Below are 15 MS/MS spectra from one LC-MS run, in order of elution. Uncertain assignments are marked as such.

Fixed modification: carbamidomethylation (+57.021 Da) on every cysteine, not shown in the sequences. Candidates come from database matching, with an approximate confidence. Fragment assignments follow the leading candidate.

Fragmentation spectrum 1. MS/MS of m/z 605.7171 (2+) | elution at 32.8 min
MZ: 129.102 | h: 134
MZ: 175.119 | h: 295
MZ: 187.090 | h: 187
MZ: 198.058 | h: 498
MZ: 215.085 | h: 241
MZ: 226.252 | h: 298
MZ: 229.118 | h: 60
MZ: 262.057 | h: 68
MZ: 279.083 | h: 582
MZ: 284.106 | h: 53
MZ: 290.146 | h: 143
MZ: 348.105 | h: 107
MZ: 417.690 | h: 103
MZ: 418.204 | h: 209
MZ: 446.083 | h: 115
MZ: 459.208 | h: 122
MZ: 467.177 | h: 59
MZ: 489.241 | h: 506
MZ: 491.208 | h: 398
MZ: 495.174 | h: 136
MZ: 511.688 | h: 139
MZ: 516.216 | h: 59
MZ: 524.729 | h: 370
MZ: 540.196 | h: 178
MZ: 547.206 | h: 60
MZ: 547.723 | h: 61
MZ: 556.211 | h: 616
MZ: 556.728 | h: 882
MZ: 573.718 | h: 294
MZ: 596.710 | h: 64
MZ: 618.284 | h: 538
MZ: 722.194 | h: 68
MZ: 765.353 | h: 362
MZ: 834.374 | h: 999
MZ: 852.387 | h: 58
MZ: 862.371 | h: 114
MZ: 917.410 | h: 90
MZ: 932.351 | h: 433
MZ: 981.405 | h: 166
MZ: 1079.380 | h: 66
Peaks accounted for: 175.119 y1 +R, 290.146 y2 +D, 418.204 y3 +Q, 489.241 y4 +A, 618.284 y5 +E, 765.353 y6 +F, 932.351 y7 +S[Phospho], 1079.380 y8 +M[Oxidation], 540.196 y8 2+, 279.083 b2 +MM[Oxidation], 446.083 b3 +S[Phospho], 722.194 b5 +FE, 834.374 y7-H3PO4, 417.690 y7-H3PO4 2+, 981.405 y8-H3PO4, 491.208 y8-H3PO4 2+, 215.085 b2-CH4SO, 348.105 b3-H3PO4, 495.174 b4-H3PO4, 556.728 prec-H3PO4 2+, 573.718 prec-CH4SO 2+, 596.710 prec-H2O 2+
First choice: MM[Oxidation]S[Phospho]FEAQDR - 99%
Elemental formula: C45H72N13O20PS2
Monoisotopic mass: 1209.4196 Da

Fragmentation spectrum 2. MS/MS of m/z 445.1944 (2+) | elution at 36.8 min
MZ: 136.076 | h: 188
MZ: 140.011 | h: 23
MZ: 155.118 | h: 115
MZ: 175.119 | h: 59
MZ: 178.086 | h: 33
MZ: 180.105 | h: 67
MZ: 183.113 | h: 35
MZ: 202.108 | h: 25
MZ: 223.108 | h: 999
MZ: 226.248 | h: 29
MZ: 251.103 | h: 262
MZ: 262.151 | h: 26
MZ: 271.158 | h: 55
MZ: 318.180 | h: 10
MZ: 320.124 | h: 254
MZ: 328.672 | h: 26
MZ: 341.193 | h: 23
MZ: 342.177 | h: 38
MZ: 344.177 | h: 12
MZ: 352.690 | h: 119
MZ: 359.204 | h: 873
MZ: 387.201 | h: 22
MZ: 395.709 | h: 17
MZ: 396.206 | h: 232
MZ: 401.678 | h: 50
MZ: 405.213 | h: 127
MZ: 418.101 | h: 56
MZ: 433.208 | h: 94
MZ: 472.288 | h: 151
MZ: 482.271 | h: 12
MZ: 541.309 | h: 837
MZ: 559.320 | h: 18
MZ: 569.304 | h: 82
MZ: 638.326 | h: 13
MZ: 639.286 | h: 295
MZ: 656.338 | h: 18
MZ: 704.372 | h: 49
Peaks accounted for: 175.119 y1 +R, 262.151 y2 +S, 359.204 y3 +P, 472.288 y4 +I, 639.286 y5 +S[Phospho], 401.678 y6 2+ +Y, 251.103 b2 +SY, 418.101 b3 +S[Phospho], 341.193 y3-H2O, 342.177 y3-NH3, 541.309 y5-H3PO4, 271.158 y5-H3PO4 2+, 704.372 y6-H3PO4, 352.690 y6-H3PO4 2+, 320.124 b3-H3PO4, 433.208 b4-H3PO4, 223.108 a2, 396.206 prec-H3PO4 2+, 136.076 immonium Y
First choice: SYS[Phospho]IPSR - 99%
Elemental formula: C35H57N10O15P
Monoisotopic mass: 888.3742 Da

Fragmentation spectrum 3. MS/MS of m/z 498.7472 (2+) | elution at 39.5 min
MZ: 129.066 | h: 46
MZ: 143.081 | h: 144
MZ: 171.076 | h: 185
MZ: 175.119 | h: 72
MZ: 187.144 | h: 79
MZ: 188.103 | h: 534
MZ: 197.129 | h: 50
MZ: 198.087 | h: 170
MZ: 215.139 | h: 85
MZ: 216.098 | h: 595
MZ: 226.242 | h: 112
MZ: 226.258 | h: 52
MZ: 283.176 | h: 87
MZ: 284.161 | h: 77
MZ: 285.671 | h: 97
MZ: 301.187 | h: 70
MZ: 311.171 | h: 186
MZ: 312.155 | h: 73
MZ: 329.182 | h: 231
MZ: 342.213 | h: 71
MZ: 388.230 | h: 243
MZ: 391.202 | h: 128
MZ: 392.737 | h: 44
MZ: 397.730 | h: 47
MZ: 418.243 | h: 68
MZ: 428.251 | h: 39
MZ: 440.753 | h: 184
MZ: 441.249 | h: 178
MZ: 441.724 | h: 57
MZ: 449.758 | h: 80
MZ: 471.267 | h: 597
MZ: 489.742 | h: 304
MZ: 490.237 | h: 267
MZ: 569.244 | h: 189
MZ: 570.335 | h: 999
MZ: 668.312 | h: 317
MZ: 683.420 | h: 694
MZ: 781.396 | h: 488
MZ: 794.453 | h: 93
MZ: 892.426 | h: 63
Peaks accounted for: 175.119 y1 +R, 388.230 y4 +GGV, 569.244 y5 +T[Phospho], 668.312 y6 +V, 781.396 y7 +L, 391.202 y7 2+, 441.724 y8 2+ +T, 216.098 b2 +NT, 329.182 b3 +L, 428.251 b4 +V, 471.267 y5-H3PO4, 570.335 y6-H3PO4, 285.671 y6-H3PO4 2+, 683.420 y7-H3PO4, 342.213 y7-H3PO4 2+, 392.737 y8-H3PO4 2+, 198.087 b2-H2O, 311.171 b3-H2O, 312.155 b3-NH3, 188.103 a2, 301.187 a3, 449.758 prec-H3PO4 2+, 489.742 prec-H2O 2+, 490.237 prec-NH3 2+, 187.144 int. TL-CO, 197.129 int. TL-H2O, 215.139 int. TL
First choice: NTLVT[Phospho]GGVR - 99%
Elemental formula: C38H70N13O16P
Monoisotopic mass: 995.4801 Da

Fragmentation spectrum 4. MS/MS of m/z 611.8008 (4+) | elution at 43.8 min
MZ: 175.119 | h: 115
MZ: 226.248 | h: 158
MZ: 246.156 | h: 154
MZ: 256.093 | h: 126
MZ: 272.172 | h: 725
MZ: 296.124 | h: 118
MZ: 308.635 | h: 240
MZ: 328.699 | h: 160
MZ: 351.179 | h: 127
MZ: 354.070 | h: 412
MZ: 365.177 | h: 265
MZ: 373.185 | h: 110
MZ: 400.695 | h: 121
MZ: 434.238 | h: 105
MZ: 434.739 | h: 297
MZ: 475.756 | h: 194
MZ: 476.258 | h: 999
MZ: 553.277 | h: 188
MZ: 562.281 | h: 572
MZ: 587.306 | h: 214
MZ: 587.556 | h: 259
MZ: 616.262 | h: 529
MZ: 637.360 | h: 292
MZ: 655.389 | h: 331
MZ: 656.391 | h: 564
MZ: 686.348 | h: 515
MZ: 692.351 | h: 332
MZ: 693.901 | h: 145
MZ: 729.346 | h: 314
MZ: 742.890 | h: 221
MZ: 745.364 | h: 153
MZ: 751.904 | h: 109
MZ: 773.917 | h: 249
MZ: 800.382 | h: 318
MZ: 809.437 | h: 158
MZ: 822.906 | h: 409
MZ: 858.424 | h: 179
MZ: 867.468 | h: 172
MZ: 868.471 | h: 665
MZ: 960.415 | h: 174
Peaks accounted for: 175.119 y1 +R, 272.172 y2 +P, 686.348 y12 2+, 742.890 y13 2+ +L, 822.906 y14 2+ +C, 858.424 y15 2+ +A, 616.262 b5, 308.635 b5 2+, 729.346 b6 +L, 365.177 b6 2+, 800.382 b7 +A, 400.695 b7 2+, 960.415 b8 +C, 637.360 y12-H3PO4 2+, 693.901 y13-H3PO4 2+, 773.917 y14-H3PO4 2+, 809.437 y15-H3PO4 2+, 587.306 prec-H3PO4 4+, 587.556 prec-H3PO4 4+ iso1
First choice: RANCNLACLGAQKPRPPTS[Phospho]PR - 85%; RANCNLACLGAQKPRPPT[Phospho]SPR - 5%
Elemental formula: C97H167N36O32PS2
Monoisotopic mass: 2443.1726 Da

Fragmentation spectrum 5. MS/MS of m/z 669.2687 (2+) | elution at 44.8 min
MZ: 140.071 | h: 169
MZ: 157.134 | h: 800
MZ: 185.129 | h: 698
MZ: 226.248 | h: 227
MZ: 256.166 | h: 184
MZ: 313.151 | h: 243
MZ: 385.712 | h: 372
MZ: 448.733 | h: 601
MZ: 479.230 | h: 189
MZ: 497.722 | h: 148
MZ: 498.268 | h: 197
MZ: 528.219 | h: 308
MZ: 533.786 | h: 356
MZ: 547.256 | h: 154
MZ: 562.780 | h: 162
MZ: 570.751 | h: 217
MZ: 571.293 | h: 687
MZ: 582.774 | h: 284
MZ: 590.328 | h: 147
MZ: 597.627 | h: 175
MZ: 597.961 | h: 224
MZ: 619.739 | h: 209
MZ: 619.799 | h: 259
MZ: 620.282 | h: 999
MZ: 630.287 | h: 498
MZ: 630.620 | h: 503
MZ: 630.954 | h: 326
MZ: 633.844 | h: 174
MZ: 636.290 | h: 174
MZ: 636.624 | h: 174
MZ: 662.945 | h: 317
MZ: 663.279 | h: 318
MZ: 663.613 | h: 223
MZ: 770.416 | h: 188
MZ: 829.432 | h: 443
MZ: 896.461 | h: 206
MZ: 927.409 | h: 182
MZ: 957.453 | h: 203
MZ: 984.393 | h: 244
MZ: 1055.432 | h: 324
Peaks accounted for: 185.129 b2 +AL, 256.166 b3 +A, 927.409 b8, 313.151 y3-H3PO4, 984.393 y8-H3PO4, 1055.432 y9-H3PO4, 528.219 y9-H3PO4 2+, 829.432 b8-H3PO4, 157.134 a2, 620.282 prec-H3PO4 2+
First choice: ALAS[Phospho]FRSNPT[Phospho]N - 55%; ALASFRS[Phospho]NPT[Phospho]N - 35%

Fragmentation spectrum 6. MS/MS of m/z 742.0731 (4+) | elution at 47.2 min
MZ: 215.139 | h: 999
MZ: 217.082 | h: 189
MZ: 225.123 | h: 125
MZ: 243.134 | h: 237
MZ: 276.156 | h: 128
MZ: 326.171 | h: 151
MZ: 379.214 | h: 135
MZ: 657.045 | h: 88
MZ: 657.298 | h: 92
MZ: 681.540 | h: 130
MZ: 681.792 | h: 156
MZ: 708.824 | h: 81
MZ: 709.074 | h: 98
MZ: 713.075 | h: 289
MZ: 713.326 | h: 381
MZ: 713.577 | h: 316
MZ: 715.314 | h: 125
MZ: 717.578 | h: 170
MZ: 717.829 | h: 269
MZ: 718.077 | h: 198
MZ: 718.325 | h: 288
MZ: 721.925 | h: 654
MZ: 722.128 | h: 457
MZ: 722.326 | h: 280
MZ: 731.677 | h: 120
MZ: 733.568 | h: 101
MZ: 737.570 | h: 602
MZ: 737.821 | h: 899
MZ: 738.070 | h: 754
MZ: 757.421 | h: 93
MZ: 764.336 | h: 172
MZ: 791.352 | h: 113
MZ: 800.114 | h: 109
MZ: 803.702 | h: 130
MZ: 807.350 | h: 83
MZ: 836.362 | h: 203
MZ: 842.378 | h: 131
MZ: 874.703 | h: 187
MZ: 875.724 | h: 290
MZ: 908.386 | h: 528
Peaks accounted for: 276.156 y2 +EK, 757.421 y6, 379.214 y6 2+, 791.352 y13 2+, 715.314 y18 3+, 764.336 y19 3+ +F, 807.350 y20 3+ +E, 836.362 y21 3+ +S, 874.703 y22 3+ +D, 908.386 y23 3+ +T, 681.540 y23 4+, 243.134 b2 +EI, 225.123 b2-H2O, 326.171 b3-H2O, 215.139 a2, 717.578 prec-H3PO4 4+, 737.570 prec-H2O 4+, 737.821 prec-NH3 4+, 217.082 int. TD, 681.792 y23 4+ iso1, 717.829 prec-H3PO4 4+ iso1, 718.077 prec-H3PO4 4+ iso2, 718.325 prec-H3PO4 4+ iso3, 738.070 prec-NH3 4+ iso1
First choice: EITDSEFSNSHHPQVDM[Oxidation]AS[Phospho]PVREEK - 85%
Elemental formula: C120H186N35O49PS
Monoisotopic mass: 2964.2597 Da

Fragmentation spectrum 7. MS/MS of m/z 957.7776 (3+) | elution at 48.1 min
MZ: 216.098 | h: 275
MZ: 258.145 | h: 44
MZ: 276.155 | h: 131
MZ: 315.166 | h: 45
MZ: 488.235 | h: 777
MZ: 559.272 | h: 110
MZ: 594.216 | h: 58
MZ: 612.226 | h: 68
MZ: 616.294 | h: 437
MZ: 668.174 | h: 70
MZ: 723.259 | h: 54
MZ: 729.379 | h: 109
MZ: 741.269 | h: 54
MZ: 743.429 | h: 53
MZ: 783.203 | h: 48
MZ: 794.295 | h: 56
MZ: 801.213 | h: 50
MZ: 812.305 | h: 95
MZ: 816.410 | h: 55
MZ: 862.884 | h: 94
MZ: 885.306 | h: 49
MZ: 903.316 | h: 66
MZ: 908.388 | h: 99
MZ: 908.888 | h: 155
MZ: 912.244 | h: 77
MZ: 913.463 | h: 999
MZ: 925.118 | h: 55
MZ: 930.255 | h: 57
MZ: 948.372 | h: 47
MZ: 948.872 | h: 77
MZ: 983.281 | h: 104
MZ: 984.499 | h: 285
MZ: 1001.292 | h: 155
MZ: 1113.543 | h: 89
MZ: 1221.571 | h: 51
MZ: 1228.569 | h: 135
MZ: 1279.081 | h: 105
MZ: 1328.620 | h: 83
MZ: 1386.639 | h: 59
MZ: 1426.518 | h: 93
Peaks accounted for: 743.429 y6, 1221.571 y22 2+, 1279.081 y23 2+ +D, 1328.620 y24 2+ +V, 216.098 b2 +SQ, 315.166 b3 +V, 925.118 prec-H3PO4 3+
First choice: SQVDGSTEQS[Phospho]PKLESASSTEPEELKK - 10%; SQVDGSTEQSPKLESASS[Phospho]TEPEELKK - 10%; SQVDGSTEQSPKLESAS[Phospho]STEPEELKK - 10%; SQVDGSTEQSPKLES[Phospho]ASSTEPEELKK - 10%

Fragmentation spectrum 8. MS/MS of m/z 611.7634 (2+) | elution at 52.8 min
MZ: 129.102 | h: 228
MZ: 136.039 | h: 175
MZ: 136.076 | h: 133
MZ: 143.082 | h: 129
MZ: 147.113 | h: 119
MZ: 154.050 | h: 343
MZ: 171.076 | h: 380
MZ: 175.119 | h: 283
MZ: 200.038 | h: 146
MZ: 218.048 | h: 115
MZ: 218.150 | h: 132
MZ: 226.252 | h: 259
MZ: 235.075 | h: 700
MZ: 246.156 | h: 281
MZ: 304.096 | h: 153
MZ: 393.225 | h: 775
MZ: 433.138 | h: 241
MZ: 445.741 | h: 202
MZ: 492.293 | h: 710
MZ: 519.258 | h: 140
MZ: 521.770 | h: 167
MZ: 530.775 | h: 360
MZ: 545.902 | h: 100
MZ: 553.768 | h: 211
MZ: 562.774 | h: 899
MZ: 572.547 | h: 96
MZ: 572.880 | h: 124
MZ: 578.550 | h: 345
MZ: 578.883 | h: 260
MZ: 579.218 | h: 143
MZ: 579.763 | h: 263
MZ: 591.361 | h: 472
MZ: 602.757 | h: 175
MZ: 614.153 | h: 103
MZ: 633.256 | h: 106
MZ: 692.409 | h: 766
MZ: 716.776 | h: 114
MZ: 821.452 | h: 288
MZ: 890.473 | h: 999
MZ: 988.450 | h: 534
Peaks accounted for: 175.119 y1 +R, 246.156 y2 +A, 393.225 y3 +F, 492.293 y4 +V, 591.361 y5 +V, 692.409 y6 +T, 821.452 y7 +E, 988.450 y8 +S[Phospho], 235.075 b2 +SM[Oxidation], 890.473 y8-H3PO4, 445.741 y8-H3PO4 2+, 519.258 y9-H3PO4 2+, 171.076 b2-CH4SO, 304.096 b3-H3PO4, 433.138 b4-H3PO4, 614.153 b5-H2O, 633.256 b6-H3PO4, 562.774 prec-H3PO4 2+, 579.763 prec-CH4SO 2+, 602.757 prec-H2O 2+
First choice: SM[Oxidation]S[Phospho]ETVVFAR - 99%
Elemental formula: C48H80N13O20PS
Monoisotopic mass: 1221.5101 Da

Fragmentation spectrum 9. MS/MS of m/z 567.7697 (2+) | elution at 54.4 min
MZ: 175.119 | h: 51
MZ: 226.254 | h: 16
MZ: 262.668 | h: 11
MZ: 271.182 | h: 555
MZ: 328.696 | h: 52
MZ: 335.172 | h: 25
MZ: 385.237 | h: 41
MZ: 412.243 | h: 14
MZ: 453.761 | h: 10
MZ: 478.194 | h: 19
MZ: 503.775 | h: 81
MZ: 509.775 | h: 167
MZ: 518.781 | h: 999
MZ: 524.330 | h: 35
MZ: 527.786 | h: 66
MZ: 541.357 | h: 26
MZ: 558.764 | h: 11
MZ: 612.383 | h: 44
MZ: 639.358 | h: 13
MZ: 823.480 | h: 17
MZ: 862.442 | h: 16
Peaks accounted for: 175.119 y1 +R, 541.357 y4 +PIR, 271.182 y4 2+, 328.696 y5 2+ +D, 385.237 y6 2+ +L, 524.330 y4-NH3, 262.668 y4-NH3 2+, 639.358 y5-NH3, 862.442 b8-H3PO4, 518.781 prec-H3PO4 2+, 558.764 prec-H2O 2+
First choice: [Gln->pyro-Glu]-QSS[Phospho]LDPIRR - 55%; [Gln->pyro-Glu]-QS[Phospho]SLDPIRR - 40%

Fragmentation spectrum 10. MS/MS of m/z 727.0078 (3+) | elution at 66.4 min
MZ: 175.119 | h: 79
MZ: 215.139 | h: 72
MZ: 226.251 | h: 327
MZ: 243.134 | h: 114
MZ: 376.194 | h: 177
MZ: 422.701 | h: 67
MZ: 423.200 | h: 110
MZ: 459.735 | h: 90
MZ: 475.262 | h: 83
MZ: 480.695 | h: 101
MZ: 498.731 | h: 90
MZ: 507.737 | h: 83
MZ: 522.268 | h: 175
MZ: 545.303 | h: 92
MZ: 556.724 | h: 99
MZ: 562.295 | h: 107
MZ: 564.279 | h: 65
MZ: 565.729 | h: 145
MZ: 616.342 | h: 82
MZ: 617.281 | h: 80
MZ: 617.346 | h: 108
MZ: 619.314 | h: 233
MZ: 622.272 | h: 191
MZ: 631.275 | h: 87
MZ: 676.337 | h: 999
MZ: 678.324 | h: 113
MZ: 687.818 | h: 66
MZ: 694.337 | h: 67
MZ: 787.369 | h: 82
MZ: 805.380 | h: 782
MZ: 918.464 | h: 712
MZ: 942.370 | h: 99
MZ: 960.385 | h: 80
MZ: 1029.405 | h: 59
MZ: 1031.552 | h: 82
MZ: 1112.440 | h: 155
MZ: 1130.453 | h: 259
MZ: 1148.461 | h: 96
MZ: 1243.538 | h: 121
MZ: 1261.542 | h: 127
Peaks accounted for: 175.119 y1 +R, 376.194 y3 +SN, 475.262 y4 +V, 562.295 y5 +S, 619.314 y6 +G, 676.337 y7 +G, 805.380 y8 +E, 918.464 y9 +L, 459.735 y9 2+, 1031.552 y10 +I, 423.200 b4, 522.268 b5 +V, 960.385 b9, 480.695 b9 2+, 1148.461 b11 +ST, 1261.542 b12 +I, 631.275 b12 2+, 687.818 b13 2+ +L, 787.369 y8-H2O, 678.324 b7-H3PO4, 942.370 b9-H2O, 1029.405 b10-H2O, 1130.453 b11-H2O, 565.729 b11-H2O 2+, 1243.538 b12-H2O, 622.272 b12-H2O 2+, 215.139 int. TI, 243.134 int. LE
First choice: HEGVVSS[Phospho]PSSTILEGGSVSNR - 75%; HEGVVS[Phospho]SPSSTILEGGSVSNR - 25%

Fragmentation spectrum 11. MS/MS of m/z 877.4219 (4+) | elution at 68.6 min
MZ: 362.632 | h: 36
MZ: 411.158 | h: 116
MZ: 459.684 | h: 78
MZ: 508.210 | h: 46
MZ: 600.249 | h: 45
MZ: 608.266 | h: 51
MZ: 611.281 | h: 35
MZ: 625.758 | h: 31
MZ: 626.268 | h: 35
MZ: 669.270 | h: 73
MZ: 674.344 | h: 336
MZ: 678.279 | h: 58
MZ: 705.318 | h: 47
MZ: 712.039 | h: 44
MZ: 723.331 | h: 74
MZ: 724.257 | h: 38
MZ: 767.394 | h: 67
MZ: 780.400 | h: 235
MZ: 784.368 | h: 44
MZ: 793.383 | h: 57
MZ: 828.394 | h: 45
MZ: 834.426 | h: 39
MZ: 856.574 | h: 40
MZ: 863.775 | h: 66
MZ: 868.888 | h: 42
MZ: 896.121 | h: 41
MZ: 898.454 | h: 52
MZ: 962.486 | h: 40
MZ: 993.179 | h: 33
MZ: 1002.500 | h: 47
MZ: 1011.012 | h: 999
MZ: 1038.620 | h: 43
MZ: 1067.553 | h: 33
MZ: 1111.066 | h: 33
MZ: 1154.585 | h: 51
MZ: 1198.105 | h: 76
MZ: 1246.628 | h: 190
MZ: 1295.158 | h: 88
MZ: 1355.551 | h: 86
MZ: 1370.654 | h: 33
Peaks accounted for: 1038.620 y8, 834.426 y13 2+, 898.454 y14 2+ +Q, 962.486 y15 2+ +Q, 1011.012 y16 2+ +P, 674.344 y16 3+, 1067.553 y17 2+ +L, 712.039 y17 3+, 1111.066 y18 2+ +S, 1154.585 y19 2+ +S, 1198.105 y20 2+ +S, 1246.628 y21 2+ +P, 1295.158 y22 2+ +P, 863.775 y22 3+, 896.121 y23 3+ +P, 993.179 y26 3+ +PPP, 724.257 b7, 1002.500 y16-NH3 2+, 723.331 b8-H3PO4, 1355.551 b14-H2O, 611.281 int. PQQEQ
First choice: STSSS[Phospho]PPPPPPSSSLPQQEQEQDQQQLPLRR - 45%; S[Phospho]TSSSPPPPPPSSSLPQQEQEQDQQQLPLRR - 20%; STSS[Phospho]SPPPPPPSSSLPQQEQEQDQQQLPLRR - 10%; STS[Phospho]SSPPPPPPSSSLPQQEQEQDQQQLPLRR - 5%

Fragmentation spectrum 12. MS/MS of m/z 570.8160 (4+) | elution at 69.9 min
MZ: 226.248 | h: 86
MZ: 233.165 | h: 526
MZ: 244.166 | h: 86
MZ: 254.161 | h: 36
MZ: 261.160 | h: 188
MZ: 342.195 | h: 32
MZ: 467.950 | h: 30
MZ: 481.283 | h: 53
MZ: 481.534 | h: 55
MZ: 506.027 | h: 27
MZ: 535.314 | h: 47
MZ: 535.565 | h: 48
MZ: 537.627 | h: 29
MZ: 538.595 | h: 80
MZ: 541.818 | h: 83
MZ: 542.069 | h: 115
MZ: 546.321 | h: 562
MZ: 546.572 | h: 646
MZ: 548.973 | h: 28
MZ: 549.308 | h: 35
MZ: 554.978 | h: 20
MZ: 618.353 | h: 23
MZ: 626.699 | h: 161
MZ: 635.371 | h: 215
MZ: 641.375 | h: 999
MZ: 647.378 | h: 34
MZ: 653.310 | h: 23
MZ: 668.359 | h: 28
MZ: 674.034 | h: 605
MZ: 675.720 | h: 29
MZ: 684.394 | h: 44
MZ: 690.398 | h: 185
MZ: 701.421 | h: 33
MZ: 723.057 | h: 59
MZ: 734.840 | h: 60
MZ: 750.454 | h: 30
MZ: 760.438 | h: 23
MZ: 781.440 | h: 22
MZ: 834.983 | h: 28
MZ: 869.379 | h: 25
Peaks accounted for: 546.321 y5, 342.195 y6 2+ +H, 701.421 y13 2+, 467.950 y13 3+, 674.034 y18 3+, 723.057 y19 3+ +F, 261.160 b2 +IF, 481.283 y9-NH3 2+, 834.983 y16-H3PO4 2+, 781.440 b7-H3PO4, 750.454 b14-H3PO4 2+, 233.165 a2
First choice: IFPRPTS[Phospho]GPLRPVVHGQTLK - 65%; IFPRPT[Phospho]SGPLRPVVHGQTLK - 25%

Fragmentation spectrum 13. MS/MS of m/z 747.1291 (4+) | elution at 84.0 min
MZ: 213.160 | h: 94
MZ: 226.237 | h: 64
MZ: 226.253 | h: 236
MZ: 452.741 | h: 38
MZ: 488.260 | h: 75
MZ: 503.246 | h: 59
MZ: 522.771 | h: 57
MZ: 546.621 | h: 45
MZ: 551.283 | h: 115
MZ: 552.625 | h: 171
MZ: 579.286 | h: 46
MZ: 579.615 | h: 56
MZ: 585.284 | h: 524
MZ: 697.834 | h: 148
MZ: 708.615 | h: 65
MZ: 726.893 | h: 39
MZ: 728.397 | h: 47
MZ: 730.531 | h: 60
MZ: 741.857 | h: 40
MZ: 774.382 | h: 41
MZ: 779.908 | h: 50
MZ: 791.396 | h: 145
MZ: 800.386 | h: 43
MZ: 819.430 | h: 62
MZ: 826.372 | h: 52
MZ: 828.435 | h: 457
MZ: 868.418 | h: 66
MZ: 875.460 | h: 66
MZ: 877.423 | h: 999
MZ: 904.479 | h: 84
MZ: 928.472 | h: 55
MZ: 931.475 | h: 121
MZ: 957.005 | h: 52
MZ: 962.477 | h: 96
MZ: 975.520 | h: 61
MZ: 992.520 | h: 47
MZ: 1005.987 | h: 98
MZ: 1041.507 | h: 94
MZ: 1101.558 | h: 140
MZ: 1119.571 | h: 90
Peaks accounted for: 826.372 y7, 800.386 y14 2+, 877.423 y16 2+ +PG, 585.284 y16 3+, 962.477 y18 2+ +GL, 1005.987 y19 2+ +S, 1041.507 y20 2+ +A, 213.160 b2 +VL, 791.396 b7, 904.479 b8 +I, 975.520 b9 +A, 1119.571 b11 +SG, 503.246 y5-H3PO4, 728.397 y7-H3PO4, 697.834 y12-NH3 2+, 779.908 y15-H3PO4 2+, 828.435 y16-H3PO4 2+, 868.418 y16-H2O 2+, 957.005 y19-H3PO4 2+, 992.520 y20-H3PO4 2+, 1101.558 b11-H2O
First choice: VLTNYEAIASGLPGTSSQIEKPKS[Phospho]ETGK - 65%; VLTNYEAIASGLPGTSSQIEKPKSET[Phospho]GK - 25%

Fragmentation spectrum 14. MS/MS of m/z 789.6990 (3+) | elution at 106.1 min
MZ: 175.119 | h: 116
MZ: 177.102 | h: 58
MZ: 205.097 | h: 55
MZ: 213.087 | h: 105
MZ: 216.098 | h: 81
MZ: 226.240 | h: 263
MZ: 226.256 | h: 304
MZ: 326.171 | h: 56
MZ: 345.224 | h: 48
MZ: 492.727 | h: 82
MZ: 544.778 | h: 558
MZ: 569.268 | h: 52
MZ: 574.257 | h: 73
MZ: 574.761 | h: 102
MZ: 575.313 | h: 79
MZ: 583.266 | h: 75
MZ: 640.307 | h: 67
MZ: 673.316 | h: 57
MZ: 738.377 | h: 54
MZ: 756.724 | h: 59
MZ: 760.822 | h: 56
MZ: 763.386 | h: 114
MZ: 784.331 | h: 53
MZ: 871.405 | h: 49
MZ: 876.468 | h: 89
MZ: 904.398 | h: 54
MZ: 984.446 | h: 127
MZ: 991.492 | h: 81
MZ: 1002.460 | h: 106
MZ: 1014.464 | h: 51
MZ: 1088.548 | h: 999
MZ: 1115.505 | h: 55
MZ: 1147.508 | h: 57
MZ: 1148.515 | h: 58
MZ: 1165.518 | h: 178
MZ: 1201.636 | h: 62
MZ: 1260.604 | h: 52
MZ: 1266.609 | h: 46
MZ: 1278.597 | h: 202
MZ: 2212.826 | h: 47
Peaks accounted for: 175.119 y1 +R, 345.224 y3 +AV, 575.313 y5 +TE, 738.377 y6 +Y, 1014.464 y8 +M[Oxidation]E, 1115.505 y9 +T, 205.097 b2 +GF, 177.102 a2
First choice: GFSQIFDLESQTM[Oxidation]EYTEAVR - 90%
Elemental formula: C103H155N25O37S
Monoisotopic mass: 2366.0736 Da

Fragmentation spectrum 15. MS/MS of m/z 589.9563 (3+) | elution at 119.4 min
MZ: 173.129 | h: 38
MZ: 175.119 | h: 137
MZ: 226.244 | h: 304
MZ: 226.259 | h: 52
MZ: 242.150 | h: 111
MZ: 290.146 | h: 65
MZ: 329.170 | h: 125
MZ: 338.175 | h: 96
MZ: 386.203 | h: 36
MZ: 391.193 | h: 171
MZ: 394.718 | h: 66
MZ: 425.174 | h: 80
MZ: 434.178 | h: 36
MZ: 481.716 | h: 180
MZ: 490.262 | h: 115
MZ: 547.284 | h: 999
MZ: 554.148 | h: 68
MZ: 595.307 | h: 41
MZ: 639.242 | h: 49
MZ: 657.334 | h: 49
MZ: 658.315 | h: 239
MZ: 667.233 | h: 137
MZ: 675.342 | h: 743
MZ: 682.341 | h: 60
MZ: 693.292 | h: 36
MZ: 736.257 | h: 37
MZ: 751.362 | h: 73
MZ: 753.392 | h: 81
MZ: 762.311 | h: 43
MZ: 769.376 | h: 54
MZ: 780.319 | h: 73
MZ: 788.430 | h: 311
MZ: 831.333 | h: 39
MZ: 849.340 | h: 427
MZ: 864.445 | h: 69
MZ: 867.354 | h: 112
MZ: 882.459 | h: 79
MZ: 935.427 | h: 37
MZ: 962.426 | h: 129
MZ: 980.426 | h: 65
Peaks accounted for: 175.119 y1 +R, 290.146 y2 +D, 391.193 y3 +T, 490.262 y4 +V, 547.284 y5 +G, 675.342 y6 +Q, 338.175 y6 2+, 788.430 y7 +L, 394.718 y7 2+, 554.148 b5, 667.233 b6 +L, 780.319 b7 +L, 867.354 b8 +S, 980.426 b9 +I, 657.334 y6-H2O, 658.315 y6-NH3, 329.170 y6-H2O 2+, 386.203 y7-NH3 2+, 682.341 b7-H3PO4, 762.311 b7-H2O, 769.376 b8-H3PO4, 849.340 b8-H2O, 882.459 b9-H3PO4, 962.426 b9-H2O, 639.242 a6, 242.150 int. LQ
First choice: S[Phospho]PSSDLLSILQGVTDR - 60%; SPS[Phospho]SDLLSILQGVTDR - 20%; SPSS[Phospho]DLLSILQGVTDR - 15%

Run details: Sample source (organism): Arabidopsis thaliana. The sample: strain: Col-0; genotype: wild type; material: shoot; treatment: abscisic acid (ABA); dose: 50 µM; time: 90 min; extract: phosphopeptide enrichment (HAMMOC). Cleavage enzyme: trypsin. The instrument was Q Exactive, and the fragmentation method was HCD.